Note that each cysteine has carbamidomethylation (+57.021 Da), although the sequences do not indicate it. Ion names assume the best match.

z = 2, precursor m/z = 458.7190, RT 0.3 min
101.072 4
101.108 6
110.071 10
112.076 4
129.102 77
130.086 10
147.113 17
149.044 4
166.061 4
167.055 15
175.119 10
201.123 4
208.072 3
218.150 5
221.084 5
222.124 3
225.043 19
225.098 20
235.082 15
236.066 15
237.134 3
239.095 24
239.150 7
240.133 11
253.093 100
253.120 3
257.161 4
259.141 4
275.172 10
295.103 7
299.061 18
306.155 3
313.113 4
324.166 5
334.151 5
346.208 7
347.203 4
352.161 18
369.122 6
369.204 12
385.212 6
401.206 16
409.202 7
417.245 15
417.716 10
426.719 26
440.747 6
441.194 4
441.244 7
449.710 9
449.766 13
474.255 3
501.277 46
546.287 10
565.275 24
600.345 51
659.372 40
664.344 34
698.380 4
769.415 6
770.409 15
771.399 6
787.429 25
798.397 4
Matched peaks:
110.071,imm. H
175.119,y1
225.098,a2
235.082,b2-H2O
253.093,b2
259.141,y2-NH3
324.166,a3
334.151,b3-H2O
347.203,y3
352.161,b3
369.204,y7-CH4SO(2+)
401.206,y7(2+)
426.719,prec-CH4SO(2+)
449.710,prec-H2O(2+)
501.277,y5-CH4SO
565.275,y5
600.345,y6-CH4SO
664.344,y6
Candidates, best first:
1. DHVM[+15.9949]AATR (high)
Elemental formula: C36H61N13O13S; Monoisotopic mass: 915.4233 Da; Bond coverage: 5 of 7; Organism: Marchantia polymorpha; Stretches of unproven order: M4-A5, A6-T7
Another precursor seems to contribute: KQLEAAGAK (2+), giving y1 147.113, y2 218.150, b2 257.161, y3 275.172, y4 346.208, y5 417.245, y6 546.287, y7 659.372, b7 698.380, b8 769.415, y8 787.429

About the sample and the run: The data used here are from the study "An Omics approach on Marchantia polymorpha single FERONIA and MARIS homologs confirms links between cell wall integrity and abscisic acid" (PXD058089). Sample from Marchantia polymorpha. The sample: run type: fraction series; material: thallus with rhizoids; pooled conditions: Tak-1, Tak-2, Mpfer-1, Mpmri-1; extract: strong cation exchange fractionation; fraction: SCX fraction 7. Digestion enzyme: trypsin. The peptide ions were fragmented by HCD; the mass spectrometer was Q Exactive Plus.